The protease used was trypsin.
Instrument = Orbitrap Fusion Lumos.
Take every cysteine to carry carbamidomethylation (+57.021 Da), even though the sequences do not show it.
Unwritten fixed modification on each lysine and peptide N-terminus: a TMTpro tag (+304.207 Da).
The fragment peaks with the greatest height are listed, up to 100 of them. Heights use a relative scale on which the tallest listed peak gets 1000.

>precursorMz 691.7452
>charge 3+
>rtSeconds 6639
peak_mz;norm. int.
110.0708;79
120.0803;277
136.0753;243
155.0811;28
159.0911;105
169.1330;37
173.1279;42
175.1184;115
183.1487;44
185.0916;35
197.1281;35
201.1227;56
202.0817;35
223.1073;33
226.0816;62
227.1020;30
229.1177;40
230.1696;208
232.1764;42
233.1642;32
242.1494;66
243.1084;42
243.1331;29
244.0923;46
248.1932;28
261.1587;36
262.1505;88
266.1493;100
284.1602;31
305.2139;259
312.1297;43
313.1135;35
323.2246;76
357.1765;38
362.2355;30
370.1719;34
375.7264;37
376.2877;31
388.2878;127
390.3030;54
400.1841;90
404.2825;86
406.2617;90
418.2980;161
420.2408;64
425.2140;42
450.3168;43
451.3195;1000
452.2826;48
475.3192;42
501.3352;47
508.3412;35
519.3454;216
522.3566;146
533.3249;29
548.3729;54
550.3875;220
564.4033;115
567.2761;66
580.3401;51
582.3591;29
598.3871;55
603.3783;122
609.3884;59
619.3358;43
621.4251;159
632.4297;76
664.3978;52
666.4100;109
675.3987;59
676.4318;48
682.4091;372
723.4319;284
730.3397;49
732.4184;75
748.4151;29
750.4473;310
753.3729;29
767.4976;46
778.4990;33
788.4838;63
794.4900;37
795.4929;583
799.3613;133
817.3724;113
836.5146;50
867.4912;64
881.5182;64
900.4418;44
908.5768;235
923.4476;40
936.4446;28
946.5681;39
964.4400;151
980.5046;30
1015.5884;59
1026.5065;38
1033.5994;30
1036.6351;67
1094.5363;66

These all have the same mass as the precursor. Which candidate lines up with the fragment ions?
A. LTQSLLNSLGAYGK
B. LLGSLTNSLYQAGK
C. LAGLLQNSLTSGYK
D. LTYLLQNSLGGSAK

Candidate D.

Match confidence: 99%
Ion assignments: 136.0753: immonium Y | 202.0817: internal GGS | 305.2139: whole tag | 390.3030: a1 | 418.2980: b1 | 451.3195: y1 | 501.3352: b2-18 | 519.3454: b2 | 522.3566: y2 | 609.3884: y3 | 664.3978: b3-18 | 666.4100: y4 | 682.4091: b3 | 723.4319: y5 | 767.4976: a4 | 795.4929: b4 | 836.5146: y6 | 908.5768: b5 | 1036.6351: b6